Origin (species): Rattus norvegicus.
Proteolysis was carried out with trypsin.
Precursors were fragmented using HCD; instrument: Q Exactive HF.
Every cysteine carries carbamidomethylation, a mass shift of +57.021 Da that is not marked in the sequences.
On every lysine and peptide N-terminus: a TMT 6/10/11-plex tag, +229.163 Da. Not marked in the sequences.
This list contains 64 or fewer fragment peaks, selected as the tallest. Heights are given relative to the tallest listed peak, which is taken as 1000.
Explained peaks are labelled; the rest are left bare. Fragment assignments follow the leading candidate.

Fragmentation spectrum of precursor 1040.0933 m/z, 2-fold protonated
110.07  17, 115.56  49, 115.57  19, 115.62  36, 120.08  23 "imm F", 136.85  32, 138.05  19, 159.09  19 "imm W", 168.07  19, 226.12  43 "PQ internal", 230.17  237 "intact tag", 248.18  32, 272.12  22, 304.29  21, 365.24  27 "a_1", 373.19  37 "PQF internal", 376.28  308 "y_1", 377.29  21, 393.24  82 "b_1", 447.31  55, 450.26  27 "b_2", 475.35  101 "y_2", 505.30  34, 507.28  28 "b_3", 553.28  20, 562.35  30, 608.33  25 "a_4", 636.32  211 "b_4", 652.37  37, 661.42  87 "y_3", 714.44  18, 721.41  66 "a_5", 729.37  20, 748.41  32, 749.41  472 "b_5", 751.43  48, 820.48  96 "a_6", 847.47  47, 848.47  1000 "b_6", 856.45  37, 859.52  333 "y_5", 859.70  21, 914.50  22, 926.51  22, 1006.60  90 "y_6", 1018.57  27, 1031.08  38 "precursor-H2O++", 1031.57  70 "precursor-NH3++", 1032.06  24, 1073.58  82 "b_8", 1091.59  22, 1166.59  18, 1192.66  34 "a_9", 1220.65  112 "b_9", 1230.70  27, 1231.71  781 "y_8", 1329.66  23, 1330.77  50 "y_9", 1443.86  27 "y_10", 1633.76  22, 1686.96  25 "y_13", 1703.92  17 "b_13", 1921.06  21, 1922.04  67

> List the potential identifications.
YGGELVPQFPTWVK, very strong, 99%
Probable co-eluting peptide: GFAFVYFENVDDAK/2 at m/z 1040.55, with y_2 447.31, b_3 505.30, b_4 652.37, b_5 751.43, b_6 914.50, y_8 1166.59, y_9 1329.66